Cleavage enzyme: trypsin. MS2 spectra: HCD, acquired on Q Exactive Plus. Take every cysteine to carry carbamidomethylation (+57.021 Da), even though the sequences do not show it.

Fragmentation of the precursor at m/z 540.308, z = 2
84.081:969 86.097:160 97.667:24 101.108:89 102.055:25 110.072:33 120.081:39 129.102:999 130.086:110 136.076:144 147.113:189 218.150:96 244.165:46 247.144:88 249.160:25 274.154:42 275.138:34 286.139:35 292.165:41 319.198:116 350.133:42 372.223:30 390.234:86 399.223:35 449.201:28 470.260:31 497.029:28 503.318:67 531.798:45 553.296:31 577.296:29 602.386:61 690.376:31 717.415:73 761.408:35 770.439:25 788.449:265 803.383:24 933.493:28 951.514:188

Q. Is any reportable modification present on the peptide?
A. No modifications to list.

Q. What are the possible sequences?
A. KYADVLATAK, 99%

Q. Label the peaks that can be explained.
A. y1 at 147.113, y2 at 218.150, y3 at 319.198, y4 at 390.234, y5 at 503.318, y6 at 602.386, y7 at 717.415, y8 at 788.449, y9 at 951.514, b2 at 292.165, b5 at 577.296, b6 at 690.376, y1-H2O at 129.102, y1-NH3 at 130.086, y4-H2O at 372.223, y8-H2O at 770.439, b2-H2O at 274.154, b2-NH3 at 275.138, a1 at 101.108, p-NH3²⁺ at 531.798, int ADV at 286.139, int YAD at 350.133, int ADVL at 399.223, int YADV at 449.201, Imm-K-NH3 at 84.081, Imm-L/I at 86.097, Imm-Y at 136.076

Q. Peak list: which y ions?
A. y1, y2, y3, y4, y5, y6, y7, y8 and y9.